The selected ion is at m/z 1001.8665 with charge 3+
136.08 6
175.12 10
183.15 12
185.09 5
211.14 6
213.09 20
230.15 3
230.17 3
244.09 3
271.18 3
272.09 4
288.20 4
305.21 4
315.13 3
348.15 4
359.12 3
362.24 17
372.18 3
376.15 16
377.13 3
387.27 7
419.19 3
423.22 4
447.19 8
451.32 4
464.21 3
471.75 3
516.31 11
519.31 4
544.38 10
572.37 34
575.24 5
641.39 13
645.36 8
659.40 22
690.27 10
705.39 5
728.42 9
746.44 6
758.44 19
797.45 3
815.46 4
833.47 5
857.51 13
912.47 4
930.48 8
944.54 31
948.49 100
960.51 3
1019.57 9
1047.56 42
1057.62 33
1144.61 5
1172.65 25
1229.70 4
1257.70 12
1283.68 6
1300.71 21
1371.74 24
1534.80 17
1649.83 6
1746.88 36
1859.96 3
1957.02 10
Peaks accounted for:
175.12,y1 +R
288.20,y2 +I
387.27,y3 +V
516.31,y4 +E
645.36,y5 +E
758.44,y6 +I
857.51,y7 +V
944.54,y8 +S
1057.62,y9 +L
1172.65,y10 +D
1300.71,y11 +Q
1371.74,y12 +A
1534.80,y13 +Y
1649.83,y14 +D
1746.88,y15 +P
1859.96,y16 +L
930.48,y16++
1957.02,y17 +P
362.24,b1 +[+304.2071]-G
572.37,b3 +PL
659.40,b4 +S
746.44,b5 +S
833.47,b6 +S
948.49,b7 +D
1047.56,b8 +V
1144.61,b9 +P
1257.70,b10 +L
271.18,y2-NH3
1283.68,y11-NH3
641.39,b4-H2O
728.42,b5-H2O
815.46,b6-H2O
544.38,a3
1019.57,a8
1229.70,a10
183.15,PL-CO internal
185.09,PD-CO internal
211.14,PL internal
213.09,PD internal
244.09,QD internal
315.13,AQD internal
372.18,IEE internal
376.15,PDY internal
377.13,SSSD internal
423.22,PLPD internal
447.19,PDYA internal
575.24,PDYAQ internal
690.27,PDYAQD internal
136.08,imm. Y
305.21,intact tag
Proposed peptide: [+304.2071]-GPLSSSDVPLPDYAQDLSVIEEVIR
Reliability: almost certain
Modifications: a TMTpro tag on the N-terminus
Formula: C127[13C]7H216N30[15N]2O45
Precursor mass error: +0.1 ppm
Explained intensity: 93%
Bonds covered: 23 of 24
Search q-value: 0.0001
Protein match: Dymeclin (Dym, Q8CHY3)

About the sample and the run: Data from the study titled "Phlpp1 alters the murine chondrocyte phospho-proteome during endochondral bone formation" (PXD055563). The sample is from Mus musculus. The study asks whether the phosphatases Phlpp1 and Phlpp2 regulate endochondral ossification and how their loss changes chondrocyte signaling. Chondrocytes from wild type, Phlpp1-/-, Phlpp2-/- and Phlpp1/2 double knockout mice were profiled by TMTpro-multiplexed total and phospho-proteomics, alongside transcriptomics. Conditions of this sample: material: chondrocytes; extract: total protein (unenriched); fraction: 10. For digestion, trypsin was used. Recorded on Orbitrap Fusion Lumos.